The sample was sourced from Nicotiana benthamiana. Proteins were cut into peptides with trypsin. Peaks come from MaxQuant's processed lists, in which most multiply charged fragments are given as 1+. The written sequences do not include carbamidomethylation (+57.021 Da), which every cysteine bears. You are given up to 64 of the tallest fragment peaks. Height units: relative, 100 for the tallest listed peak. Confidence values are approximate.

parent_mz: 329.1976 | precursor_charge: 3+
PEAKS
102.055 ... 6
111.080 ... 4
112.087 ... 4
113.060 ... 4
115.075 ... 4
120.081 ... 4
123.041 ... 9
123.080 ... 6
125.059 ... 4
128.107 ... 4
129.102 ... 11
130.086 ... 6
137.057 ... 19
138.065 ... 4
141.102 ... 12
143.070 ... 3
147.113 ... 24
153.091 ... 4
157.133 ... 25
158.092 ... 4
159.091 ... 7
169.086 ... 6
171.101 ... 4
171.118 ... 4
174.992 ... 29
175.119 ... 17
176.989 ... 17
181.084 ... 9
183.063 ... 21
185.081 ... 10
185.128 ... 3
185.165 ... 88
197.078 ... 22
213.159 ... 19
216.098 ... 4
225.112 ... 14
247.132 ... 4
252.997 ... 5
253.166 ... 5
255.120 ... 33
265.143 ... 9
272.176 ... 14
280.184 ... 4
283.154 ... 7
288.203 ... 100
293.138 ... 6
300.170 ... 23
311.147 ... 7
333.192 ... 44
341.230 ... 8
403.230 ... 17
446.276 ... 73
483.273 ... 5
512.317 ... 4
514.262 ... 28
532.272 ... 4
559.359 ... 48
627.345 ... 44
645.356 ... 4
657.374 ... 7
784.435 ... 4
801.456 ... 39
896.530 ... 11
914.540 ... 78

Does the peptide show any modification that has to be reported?
The answer is no.

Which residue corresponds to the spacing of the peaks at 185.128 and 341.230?
The peaks are 156.102 apart, matching arginine (R) with residue mass 156.101.

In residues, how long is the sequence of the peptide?
8 residues long.

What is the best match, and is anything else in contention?
ALRLEDLR
Confidence: confident

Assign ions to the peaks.
288.203 → y2
914.540 → y7
627.345 → y5-H2O
801.456 → y6
514.262 → y4-H2O
157.133 → a2
403.230 → y3
175.119 → y1
896.530 → y7-H2O
341.230 → b3
102.055 → E immonium
532.272 → y4
784.435 → y6-NH3
158.092 → y1-NH3
171.118 → b3^2
645.356 → y5
512.317 → int(LRLE)
112.087 → R-NH3 immonium
185.128 → b2

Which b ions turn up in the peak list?
b2 and b3.

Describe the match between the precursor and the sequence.
The calculated m/z comes out at 329.1978, for an error of -0.7 ppm.

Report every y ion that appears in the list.
y1, y2, y3, y4, y5, y6 and y7.